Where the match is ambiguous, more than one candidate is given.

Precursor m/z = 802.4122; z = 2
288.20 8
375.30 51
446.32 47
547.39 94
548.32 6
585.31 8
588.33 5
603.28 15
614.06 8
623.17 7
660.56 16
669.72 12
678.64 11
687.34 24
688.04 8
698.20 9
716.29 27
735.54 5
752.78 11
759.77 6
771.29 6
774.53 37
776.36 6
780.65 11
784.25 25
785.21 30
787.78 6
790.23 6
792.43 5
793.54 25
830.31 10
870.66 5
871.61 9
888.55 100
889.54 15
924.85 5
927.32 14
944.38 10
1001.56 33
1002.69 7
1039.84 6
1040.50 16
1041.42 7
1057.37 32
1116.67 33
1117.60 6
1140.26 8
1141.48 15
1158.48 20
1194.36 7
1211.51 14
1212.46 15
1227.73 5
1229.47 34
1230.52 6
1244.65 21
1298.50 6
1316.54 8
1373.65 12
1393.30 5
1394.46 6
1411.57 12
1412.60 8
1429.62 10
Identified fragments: 288.20: y2 +IR, 375.30: y3 +S, 446.32: y4 +A, 547.39: y5 +T, 660.56: y6 +L, 774.53: y7 +N, 888.55: y8 +N, 1001.56: y9 +I, 1116.67: y10 +D, 1244.65: y11 +Q, 1373.65: y12 +E, 687.34: y12^2, 752.78: y13^2 +M, 603.28: b5, 716.29: b6 +I, 830.31: b7 +N, 944.38: b8 +N, 1057.37: b9 +L, 1158.48: b10 +T, 1229.47: b11 +A, 1316.54: b12 +S, 1429.62: b13 +I, 1227.73: y11-17, 585.31: b5-18, 698.20: b6-18, 1040.50: b9-17, 1141.48: b10-17, 1211.51: b11-18, 1298.50: b12-18, 793.54: p-18^2, 548.32: y5+i, 889.54: y8+i, 1002.69: y9+i, 1041.42: b9-17+i, 1117.60: y10+i, 1230.52: b11+i
Peptide call: VMEQDINNLTASIR
Reliability: secure
Alternatives: nothing close
Theoretical neutral mass: 1602.8036 Da; Precursor error: +3.9 ppm; Cleavages seen: 13 of 13; Residues the ladder does not order: none

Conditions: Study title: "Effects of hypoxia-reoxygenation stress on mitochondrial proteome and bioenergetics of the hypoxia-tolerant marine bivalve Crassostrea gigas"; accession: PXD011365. The sample was taken from Magallana gigas. Experimental condition: material: gill mitochondria. Digestion was done with trypsin. The fragments were produced by CID. Fragment tolerance: 0.5 m/z.